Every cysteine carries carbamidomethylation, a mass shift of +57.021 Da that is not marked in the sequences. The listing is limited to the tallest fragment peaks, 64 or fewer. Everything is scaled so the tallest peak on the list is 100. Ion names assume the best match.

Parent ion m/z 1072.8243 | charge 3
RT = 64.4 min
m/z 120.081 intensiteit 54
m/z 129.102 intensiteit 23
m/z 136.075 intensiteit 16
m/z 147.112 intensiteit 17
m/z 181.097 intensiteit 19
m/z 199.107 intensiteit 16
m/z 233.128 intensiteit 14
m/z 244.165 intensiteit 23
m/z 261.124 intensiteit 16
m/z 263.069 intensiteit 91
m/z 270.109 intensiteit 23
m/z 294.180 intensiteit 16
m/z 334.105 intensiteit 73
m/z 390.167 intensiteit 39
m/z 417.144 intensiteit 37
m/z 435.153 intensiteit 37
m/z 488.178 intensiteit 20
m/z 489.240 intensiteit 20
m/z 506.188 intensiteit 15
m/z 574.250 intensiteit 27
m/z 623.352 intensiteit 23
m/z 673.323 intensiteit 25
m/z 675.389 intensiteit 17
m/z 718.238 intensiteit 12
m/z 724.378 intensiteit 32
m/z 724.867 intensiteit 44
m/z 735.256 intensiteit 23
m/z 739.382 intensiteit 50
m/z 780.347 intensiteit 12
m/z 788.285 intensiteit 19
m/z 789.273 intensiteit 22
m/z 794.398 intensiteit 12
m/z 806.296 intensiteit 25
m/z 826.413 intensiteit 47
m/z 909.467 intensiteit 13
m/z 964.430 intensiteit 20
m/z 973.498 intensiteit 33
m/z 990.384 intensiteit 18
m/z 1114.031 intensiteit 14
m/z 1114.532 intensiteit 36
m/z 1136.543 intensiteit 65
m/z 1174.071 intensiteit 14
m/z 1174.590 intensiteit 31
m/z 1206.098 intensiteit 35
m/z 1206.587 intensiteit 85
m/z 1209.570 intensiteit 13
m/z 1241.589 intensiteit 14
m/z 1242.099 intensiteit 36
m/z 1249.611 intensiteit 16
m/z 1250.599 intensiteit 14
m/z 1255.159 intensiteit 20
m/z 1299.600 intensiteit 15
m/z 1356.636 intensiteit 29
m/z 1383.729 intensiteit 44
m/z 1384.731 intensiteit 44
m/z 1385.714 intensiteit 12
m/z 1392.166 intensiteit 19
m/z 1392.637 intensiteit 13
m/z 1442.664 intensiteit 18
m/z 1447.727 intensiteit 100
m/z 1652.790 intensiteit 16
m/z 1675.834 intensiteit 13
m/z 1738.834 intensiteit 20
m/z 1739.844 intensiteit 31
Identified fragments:
120.081	immonium F
129.102	y1-H2O
136.075	immonium Y
147.112	y1
181.097	int(PT-H2O)
199.107	int(PT)
233.128	int(PY-CO)
261.124	int(PY)
263.069	b2
270.109	b3-CH4SO
334.105	b3
390.167	int(PYE)
417.144	b4-H2O
435.153	b4
488.178	b5-H2O
506.188	b5
574.250	int(PSPYE)
673.323	int(PSPYEV)
718.238	b7-NH3
724.378	y12++
735.256	b7
739.382	y6
788.285	b8-H2O
789.273	b8-NH3
806.296	b8
826.413	y7
973.498	y8
990.384	b10
1114.031	y19++
1114.532	y19++ isotope
1136.543	y9
1206.098	y21++
1241.589	y22++
1242.099	y22++ isotope
1249.611	y10
1383.729	y12-CH4SO
1384.731	y12-CH4SO isotope
1447.727	y12
1738.834	y15
1739.844	y15 isotope
Assignment: M[Oxidation]DATANDAPSPYEVSGFPTIYFSPM[Oxidation]YGKK 99%
Mods: oxidation on M1 and oxidation on M25
Theoretical neutral mass: 3215.4468 Da
Mass error: +1.3 ppm
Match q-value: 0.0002
Precursor neutral mass: 3215.451 Da
Order not shown by the fragments: M1-D2, N6-D7, P9-S10, P11-V14, S15-F17, P18-T19, P24-K28

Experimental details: The peptides come from proteins digested with trypsin. Note that fragmentation was by HCD.